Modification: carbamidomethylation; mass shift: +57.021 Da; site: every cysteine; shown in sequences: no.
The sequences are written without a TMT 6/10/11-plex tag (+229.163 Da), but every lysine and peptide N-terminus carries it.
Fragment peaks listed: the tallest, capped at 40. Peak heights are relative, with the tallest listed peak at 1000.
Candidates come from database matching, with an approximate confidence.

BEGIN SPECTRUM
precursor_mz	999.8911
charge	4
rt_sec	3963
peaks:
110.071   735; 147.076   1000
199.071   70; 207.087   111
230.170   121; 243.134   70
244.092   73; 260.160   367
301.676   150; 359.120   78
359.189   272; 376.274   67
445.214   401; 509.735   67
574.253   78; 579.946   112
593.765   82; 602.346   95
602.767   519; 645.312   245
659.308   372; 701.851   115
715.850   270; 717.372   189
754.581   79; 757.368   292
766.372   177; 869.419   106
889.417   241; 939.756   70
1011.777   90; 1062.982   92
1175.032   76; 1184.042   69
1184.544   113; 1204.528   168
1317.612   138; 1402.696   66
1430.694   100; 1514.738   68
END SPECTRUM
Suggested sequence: TRDDGDEEGLLTHS[+79.9663]EEELEHS[+79.9663]QDT[+79.9663]DADDGALQ (possible, 60%) or TRDDGDEEGLLT[+79.9663]HSEEELEHS[+79.9663]QDT[+79.9663]DADDGALQ (unlikely, 25%) or something else (unlikely, 15%)
Species: Homo sapiens
Neutral mass: 3995.535 Da
Marked peaks (best match):
- immonium H, 110.07
- y1, 147.08
- cleaved tag, 230.17
- y2-NH3, 243.13
- int(QD), 244.09
- y2, 260.16
- b3^2, 301.68
- int(ADDG), 359.12
- b4^2, 359.19
- b6^2, 445.21
- b7^2, 509.74
- b8^2, 574.25
- b9-H2O^2, 593.77
- b3, 602.35
- b9^2, 602.77
- b10^2, 659.31
- b11^2, 715.85
- b4, 717.37
- b5-NH3, 757.37
- b12^2, 766.37
- b14-H3PO4^2, 869.42
- b6, 889.42
- b17-H3PO4^2, 1062.98
- b19-H3PO4^2, 1184.04
- b19-H3PO4^2 M+1, 1184.54
- b9, 1204.53
- b10, 1317.61
- a11, 1402.70
- b11, 1430.69

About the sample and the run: Species: Homo sapiens. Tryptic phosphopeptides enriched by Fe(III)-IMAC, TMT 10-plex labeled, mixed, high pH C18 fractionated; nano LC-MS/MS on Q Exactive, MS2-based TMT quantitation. Recorded for this sample: material: biliary tract cancer cells; strain: KKU-100; time: 30 min; extract: Fe(III)-IMAC phosphopeptide enrichment. Digestion: trypsin. The mass spectrometer was Q Exactive.